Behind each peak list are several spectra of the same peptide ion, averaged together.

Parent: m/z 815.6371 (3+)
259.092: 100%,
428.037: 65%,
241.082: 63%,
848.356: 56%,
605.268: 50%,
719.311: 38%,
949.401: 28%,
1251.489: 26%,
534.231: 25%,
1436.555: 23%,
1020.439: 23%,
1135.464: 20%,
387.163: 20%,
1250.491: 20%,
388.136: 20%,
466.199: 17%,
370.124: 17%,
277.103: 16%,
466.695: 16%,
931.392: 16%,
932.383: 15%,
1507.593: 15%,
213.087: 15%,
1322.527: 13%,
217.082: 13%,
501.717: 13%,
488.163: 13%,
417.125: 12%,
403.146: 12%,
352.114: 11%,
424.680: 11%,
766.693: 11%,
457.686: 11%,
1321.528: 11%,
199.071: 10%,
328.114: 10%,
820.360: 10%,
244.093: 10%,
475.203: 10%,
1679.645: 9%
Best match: RDDFAN[Deamidated]ETADDAEAGDSEEEEE (good)
Modifications: deamidation on N6 | Calculated mass: 2443.8895 Da | Share of listed intensity explained: 32% | Backbone bonds with an ion: 4 of 21 | From protein: Small ribosomal subunit protein bS6 (rpsF, P02358) | Position in protein: 113-134 | Organism: Escherichia coli
Explained peaks:
- internal AGD, 244.093
- y2-H2O, 259.092
- y2, 277.103
- b3, 387.163
- y3-H2O, 388.136
- internal TADD, 403.146
- b8-H2O²⁺, 466.695
- b4, 534.231
- b5, 605.268
- b8-H2O, 932.383

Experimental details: Origin (species): Escherichia coli. Peptides were fragmented with HCD.